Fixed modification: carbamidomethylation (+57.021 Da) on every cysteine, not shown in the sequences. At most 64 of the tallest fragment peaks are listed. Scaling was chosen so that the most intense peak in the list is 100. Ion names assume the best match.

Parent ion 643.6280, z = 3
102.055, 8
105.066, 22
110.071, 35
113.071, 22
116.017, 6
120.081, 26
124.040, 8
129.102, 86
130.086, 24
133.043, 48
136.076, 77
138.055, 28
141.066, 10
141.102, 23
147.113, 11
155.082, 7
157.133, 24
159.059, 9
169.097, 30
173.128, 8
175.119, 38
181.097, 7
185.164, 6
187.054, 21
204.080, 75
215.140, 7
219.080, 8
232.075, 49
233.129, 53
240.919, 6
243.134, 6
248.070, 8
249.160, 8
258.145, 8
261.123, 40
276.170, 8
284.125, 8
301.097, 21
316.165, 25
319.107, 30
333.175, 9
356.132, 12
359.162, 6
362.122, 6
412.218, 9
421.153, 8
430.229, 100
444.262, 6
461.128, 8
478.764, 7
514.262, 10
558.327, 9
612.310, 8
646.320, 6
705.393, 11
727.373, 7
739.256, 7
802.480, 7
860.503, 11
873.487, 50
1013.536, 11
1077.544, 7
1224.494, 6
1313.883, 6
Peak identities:
147.113 → y1
333.175 → y3
430.229 → y4
558.327 → y5
705.393 → y6
873.487 → y8
1077.544 → y10
232.075 → b2
319.107 → b3
739.256 → b6
1224.494 → b11
129.102 → y1-H2O
130.086 → y1-NH3
258.145 → y2-H2O
412.218 → y4-H2O
301.097 → b3-H2O
461.128 → b4-H2O
133.043 → a1
204.080 → a2
141.102 → int PA-CO
155.082 → int PG
169.097 → int PA
233.129 → int PY-CO
248.070 → int SC
261.123 → int PY
276.170 → int FK
284.125 → int PGE
316.165 → int PAF
421.153 → int CPY
444.262 → int PAFK
102.055 → E immonium
120.081 → F immonium
136.076 → Y immonium
Candidate sequences:
- CASCPYLGM(ox)PAFKPGEK, very strong
Molecular formula: C84H129N21O25S3
Calculated monoisotopic mass: 1927.8631 Da
Precursor error: -0.5 ppm
Matched intensity: 70%
Backbone bonds with an ion: 10 of 16
Protein: Anamorsin (CIAPIN1, Q6FI81)
Observed mass: 1927.862 Da

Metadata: Origin (species): Homo sapiens. Protein cleavage by trypsin. Note that fragmentation was by HCD.